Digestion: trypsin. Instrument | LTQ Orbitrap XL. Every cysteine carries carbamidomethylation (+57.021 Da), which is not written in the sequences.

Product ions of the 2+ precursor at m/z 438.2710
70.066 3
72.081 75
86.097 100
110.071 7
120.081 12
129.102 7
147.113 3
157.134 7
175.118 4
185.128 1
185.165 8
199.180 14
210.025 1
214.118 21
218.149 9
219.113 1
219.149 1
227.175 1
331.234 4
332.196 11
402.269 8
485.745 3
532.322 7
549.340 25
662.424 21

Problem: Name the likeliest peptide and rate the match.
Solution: GGVIFALAK, 0.99

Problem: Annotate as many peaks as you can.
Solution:
imm. V	72.081
imm. L/I	86.097
imm. F	120.081
y1-H2O	129.102
y1	147.113
AL-CO internal	157.134
AL internal	185.128
b3	214.118
y2	218.149
FA internal	219.113
y3	331.234
IFA internal	332.196
y4	402.269
y5	549.340
y6	662.424

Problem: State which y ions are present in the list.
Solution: y1, y2, y3, y4, y5 and y6.